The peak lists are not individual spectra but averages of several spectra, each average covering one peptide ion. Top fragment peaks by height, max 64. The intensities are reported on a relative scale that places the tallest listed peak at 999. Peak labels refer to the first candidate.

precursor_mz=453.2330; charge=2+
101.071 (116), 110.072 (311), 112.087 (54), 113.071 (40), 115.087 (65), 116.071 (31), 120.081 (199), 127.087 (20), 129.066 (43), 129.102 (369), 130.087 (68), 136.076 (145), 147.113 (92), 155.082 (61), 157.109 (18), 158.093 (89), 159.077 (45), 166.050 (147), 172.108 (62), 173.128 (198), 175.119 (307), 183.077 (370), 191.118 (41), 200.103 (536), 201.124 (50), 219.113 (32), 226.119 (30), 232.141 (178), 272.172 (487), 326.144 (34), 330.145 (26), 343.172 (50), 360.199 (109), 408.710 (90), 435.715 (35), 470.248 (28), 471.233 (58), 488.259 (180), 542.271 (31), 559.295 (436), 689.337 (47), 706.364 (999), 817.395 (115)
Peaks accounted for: Q immonium (101.071) | R-NH3 immonium (112.087) | F immonium (120.081) | y1-H2O (157.109) | y1-NH3 (158.093) | a2 (172.108) | y1 (175.119) | b2-NH3 (183.077) | internal-FA-CO (191.118) | b2 (200.103) | internal-FA (219.113) | y2 (232.141) | b3-NH3 (330.145) | y3-NH3 (343.172) | y3 (360.199) | y4-H2O (470.248) | y4-NH3 (471.233) | y4 (488.259) | y5-NH3 (542.271) | y5 (559.295) | y6-NH3 (689.337) | y6 (706.364) | y7-NH3 (817.395)
Leading candidate: AQFAQQGR (0.99)
Mods: none; Elemental formula: C38H60N14O12; Matched intensity: 63%; Backbone bonds with an ion: 6 of 7; From protein: D-serine dehydratase (dsdA, P00926); Position in protein: 257-264; Residues the ladder does not order: A1-Q2

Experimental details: The sample was taken from Escherichia coli. Fragmentation = HCD.